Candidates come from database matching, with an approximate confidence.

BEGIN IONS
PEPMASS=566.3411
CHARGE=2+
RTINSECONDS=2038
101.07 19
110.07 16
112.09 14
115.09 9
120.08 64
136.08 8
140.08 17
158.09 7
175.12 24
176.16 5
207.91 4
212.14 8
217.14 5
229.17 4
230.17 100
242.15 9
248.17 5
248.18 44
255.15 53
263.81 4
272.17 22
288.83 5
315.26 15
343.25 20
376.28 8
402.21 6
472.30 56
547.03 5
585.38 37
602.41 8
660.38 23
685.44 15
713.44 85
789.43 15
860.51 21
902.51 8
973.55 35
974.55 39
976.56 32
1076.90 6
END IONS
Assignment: (+229.16)-LELQFPR
Estimated confidence: near certain, 99%
Modifications: a TMT 6/10/11-plex tag on the N-terminus
Elemental formula: C50[13C]4H87N12[15N]O13
Calculated monoisotopic mass: 1130.6651 Da
Precursor error: +2.3 ppm
Explained intensity: 69%
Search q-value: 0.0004
Protein: Nestin (NES, P48681)
Taxon: Homo sapiens
Order taken from the database: none
Peaks accounted for: 101.07 Imm-Q, 112.09 Imm-R-NH3, 120.08 Imm-F, 158.09 y1-NH3, 175.12 y1, 230.17 intact tag, 242.15 internal-LQ, 255.15 y2-NH3, 272.17 y2, 315.26 a1, 343.25 b1, 402.21 y3-NH3, 472.30 b2, 585.38 b3, 660.38 y5, 685.44 a4, 713.44 b4, 789.43 y6, 860.51 b5

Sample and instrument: Origin (species): Homo sapiens. The protease here was trypsin. Fragmentation method: HCD.